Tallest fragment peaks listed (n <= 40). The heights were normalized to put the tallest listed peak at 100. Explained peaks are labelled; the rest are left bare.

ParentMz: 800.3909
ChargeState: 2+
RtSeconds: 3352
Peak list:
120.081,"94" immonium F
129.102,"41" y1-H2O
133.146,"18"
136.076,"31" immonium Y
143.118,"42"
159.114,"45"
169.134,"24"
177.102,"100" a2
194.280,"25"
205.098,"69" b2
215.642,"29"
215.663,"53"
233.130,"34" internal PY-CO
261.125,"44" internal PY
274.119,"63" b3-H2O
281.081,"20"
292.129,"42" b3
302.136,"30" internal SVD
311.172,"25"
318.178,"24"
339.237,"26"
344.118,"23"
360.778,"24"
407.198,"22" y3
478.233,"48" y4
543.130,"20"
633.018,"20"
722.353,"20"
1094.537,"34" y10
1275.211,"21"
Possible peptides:
1. GFSVDPYLSGVAMEK: probable
Formula: C72H110N16O23S; Calculated mass: 1598.7650 Da; Matched intensity: 59%; Cleavages seen: 5 of 14; Cleavage: one end was not made by the enzyme

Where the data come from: Experimental condition: material: conidial surface peptides (trypsin shaving); medium: potato dextrose agar. Protease for the digest: trypsin. Instrument of acquisition: Q Exactive HF.